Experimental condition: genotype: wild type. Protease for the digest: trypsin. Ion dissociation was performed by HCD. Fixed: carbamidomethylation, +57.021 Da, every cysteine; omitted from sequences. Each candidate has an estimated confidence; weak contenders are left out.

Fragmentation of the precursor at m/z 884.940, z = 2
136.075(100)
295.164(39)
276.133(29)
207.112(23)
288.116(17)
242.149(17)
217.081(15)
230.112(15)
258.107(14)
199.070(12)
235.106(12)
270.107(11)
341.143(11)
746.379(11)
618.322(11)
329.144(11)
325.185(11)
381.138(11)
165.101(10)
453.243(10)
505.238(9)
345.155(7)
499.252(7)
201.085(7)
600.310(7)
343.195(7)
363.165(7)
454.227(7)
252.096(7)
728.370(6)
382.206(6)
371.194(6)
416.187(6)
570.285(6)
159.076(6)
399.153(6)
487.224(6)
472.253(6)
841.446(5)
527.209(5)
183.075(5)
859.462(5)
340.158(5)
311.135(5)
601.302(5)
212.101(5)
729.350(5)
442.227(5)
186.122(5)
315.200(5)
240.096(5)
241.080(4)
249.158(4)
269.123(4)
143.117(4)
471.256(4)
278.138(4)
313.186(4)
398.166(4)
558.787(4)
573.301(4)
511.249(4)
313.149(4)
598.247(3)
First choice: FQSAAIGALQEASEAYL
Conf.: fairly high, 90%
Not ruled out: nothing close
Modifications: none
Intensity explained: 73%
Backbone bonds with an ion: 7 of 16
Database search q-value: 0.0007
Cleavage: one end was not made by the enzyme
Fragment annotation:
136.075	Imm-Y
159.076	int. SA
183.075	int. EA-H2O
199.070	int. SE-H2O
201.085	int. EA
207.112	int. AY-CO
212.101	int. SAA-H2O
217.081	int. SE
230.112	int. SAA
235.106	int. AY
240.096	int. QE-H2O
242.149	int. LQ
258.107	int. QE
270.107	int. EAS-H2O
276.133	b2
288.116	int. EAS
295.164	y2
311.135	int. QEA-H2O
313.186	int. ALQ
329.144	int. QEA
343.195	int. SAAI
345.155	b3-H2O
363.165	b3
371.194	int. LQE
416.187	b4-H2O
442.227	int. ALQE
487.224	b5-H2O
505.238	b5
600.310	b6-H2O
618.322	b6
728.370	b8-H2O
729.350	b8-NH3
746.379	b8
841.446	b9-H2O
859.462	b9